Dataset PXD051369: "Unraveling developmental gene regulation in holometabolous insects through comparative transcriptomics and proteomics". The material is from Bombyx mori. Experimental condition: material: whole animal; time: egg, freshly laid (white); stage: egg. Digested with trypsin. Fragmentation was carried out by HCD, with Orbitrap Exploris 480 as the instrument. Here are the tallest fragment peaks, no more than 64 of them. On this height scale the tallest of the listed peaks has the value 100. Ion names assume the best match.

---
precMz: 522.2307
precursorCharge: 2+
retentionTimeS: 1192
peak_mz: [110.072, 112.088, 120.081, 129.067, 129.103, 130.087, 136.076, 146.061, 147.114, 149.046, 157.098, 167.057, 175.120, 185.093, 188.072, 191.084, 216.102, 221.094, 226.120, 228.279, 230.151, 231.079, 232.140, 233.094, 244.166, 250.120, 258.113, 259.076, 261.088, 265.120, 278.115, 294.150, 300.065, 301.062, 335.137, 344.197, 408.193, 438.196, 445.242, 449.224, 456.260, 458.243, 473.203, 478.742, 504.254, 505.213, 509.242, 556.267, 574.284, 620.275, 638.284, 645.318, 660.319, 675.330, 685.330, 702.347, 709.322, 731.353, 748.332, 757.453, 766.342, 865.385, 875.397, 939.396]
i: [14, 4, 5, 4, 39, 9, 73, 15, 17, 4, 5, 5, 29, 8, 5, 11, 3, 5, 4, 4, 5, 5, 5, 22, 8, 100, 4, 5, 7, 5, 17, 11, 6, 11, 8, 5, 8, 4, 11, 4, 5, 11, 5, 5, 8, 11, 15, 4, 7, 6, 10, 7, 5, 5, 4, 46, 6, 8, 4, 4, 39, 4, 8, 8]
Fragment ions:
147.114 → y(1) +K
294.150 → y(2) +M[+15.9949]
408.193 → y(3) +N
509.242 → y(4) +T
638.284 → y(5) +E
709.322 → y(6) +A
766.342 → y(7) +G
278.115 → b(2) +NY
335.137 → b(3) +G
129.103 → y(1)-H2O
130.087 → y(1)-NH3
230.151 → y(2)-CH4SO
344.197 → y(3)-CH4SO
445.242 → y(4)-CH4SO
574.284 → y(5)-CH4SO
620.275 → y(5)-H2O
702.347 → y(7)-CH4SO
748.332 → y(7)-H2O
261.088 → b(2)-NH3
250.120 → a(2)
129.067 → GA internal
221.094 → YG internal
136.076 → Y immonium
Ranked matches: {"NYGAETNM[+15.9949]K": "very high"}
Elemental formula: C42H66N12O17S
Precursor error: +7.6 ppm
Bond coverage: 7 of 8
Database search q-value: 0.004
Source protein: Egg-specific protein (693022, Q17219)
Location: 467-475